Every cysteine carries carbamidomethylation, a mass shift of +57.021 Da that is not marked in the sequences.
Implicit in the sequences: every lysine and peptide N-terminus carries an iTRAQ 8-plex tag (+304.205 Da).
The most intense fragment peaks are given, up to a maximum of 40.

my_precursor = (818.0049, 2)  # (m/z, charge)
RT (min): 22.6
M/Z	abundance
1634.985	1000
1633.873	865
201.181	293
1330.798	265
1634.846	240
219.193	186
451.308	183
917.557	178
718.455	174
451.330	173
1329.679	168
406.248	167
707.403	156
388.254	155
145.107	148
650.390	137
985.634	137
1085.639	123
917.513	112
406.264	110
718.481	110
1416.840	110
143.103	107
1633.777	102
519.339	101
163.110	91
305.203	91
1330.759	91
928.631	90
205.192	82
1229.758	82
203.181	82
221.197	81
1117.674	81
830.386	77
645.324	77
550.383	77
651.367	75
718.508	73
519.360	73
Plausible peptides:
- TIMGPIPAVK, 0.99
Molecular formula: C61[13C]14H131N17[15N]2O18S | Precursor mass error: -6.0 ppm | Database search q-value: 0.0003 | Residues the ladder does not order: P5-I6, P7-A8, V9-K10
Assignments:
y2	550.383
y4	718.481
y6	928.631
y7	985.634
y9	1229.758
b1	406.264
b2	519.339
b3	650.390
b4	707.403
b6	917.557
b8	1085.639

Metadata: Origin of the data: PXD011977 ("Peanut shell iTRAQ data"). Organism of origin: Arachis hypogaea. The sample: run type: fraction series; material: shell; extract: high-pH reversed-phase peptide fraction; itraq channels: mixed treatment conditions. Enzyme used for proteolysis: trypsin. The instrument was TripleTOF 5600.